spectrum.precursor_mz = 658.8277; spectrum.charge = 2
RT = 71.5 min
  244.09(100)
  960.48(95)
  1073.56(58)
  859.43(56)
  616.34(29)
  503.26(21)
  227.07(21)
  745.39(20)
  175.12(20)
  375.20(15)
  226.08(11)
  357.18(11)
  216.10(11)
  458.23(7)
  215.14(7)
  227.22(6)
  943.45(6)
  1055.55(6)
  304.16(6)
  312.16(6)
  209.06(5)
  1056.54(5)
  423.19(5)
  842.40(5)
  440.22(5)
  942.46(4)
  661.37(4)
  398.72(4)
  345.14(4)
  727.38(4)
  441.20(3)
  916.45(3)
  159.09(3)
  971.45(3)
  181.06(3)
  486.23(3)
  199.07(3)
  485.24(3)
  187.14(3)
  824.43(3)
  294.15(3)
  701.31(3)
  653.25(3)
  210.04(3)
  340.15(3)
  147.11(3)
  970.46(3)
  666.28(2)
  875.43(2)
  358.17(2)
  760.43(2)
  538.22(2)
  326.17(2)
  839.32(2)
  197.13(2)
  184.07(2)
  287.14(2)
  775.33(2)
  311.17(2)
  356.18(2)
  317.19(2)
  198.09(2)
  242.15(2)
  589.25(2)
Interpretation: DQLTNELQAER
P(correct): 0.99
Modifications: none; Theoretical neutral mass: 1315.6368 Da; Bond coverage: 9 of 10; Species: Danio rerio; Neutral mass: 1315.641 Da; Termini: one end was not made by the enzyme
Explained peaks:
y1 175.12
y2 304.16
y3 375.20
y4 503.26
y5 616.34
y6 745.39
y7 859.43
y8 960.48
y9 1073.56
b2 244.09
b3 357.18
b4 458.23
b6 701.31
b8 942.46
y2-NH3 287.14
y3-NH3 358.17
y4-H2O 485.24
y4-NH3 486.23
y6-H2O 727.38
y7-NH3 842.40
y8-NH3 943.45
y9-H2O 1055.55
y9-NH3 1056.54
b2-H2O 226.08
b2-NH3 227.07
b3-NH3 340.15
b4-H2O 440.22
b4-NH3 441.20
a2 216.10
int LT-CO 187.14
int LT-H2O 197.13
int LT 215.14
int QL 242.15
int TNE 345.14

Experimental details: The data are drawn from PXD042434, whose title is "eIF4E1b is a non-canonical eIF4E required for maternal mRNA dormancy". In terms of species, the sample is from Danio rerio. Digest: trypsin. The fragments were produced by HCD.